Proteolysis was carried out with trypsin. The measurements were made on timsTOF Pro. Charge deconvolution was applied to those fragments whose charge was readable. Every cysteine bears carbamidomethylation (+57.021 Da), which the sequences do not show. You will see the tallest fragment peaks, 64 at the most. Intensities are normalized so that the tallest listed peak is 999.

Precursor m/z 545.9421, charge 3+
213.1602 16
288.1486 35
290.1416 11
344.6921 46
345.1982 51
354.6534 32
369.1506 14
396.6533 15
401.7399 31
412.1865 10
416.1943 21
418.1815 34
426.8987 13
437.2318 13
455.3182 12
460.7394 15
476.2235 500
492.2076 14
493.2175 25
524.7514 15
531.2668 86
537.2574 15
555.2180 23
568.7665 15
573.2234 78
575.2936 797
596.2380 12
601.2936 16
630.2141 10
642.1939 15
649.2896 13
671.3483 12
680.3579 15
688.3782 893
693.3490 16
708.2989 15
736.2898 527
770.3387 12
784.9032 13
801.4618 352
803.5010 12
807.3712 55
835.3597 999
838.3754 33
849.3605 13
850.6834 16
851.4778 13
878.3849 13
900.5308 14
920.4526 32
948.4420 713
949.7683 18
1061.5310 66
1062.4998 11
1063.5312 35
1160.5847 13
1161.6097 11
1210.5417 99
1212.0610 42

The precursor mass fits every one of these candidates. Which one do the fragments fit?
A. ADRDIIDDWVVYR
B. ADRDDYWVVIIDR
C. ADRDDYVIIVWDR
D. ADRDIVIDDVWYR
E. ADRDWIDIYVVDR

(C)

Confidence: 0.99
Identified fragments: 213.1602 (internal VI) | 288.1486 (y4^2) | 344.6921 (y5^2) | 418.1815 (b7^2) | 476.2235 (y3) | 531.2668 (b9^2) | 555.2180 (b5-H2O) | 573.2234 (b5) | 575.2936 (y4) | 671.3483 (y5-NH3) | 688.3782 (y5) | 708.2989 (a6) | 736.2898 (b6) | 801.4618 (y6) | 835.3597 (b7) | 900.5308 (y7) | 920.4526 (a8) | 948.4420 (b8) | 1061.5310 (b9) | 1160.5847 (b10)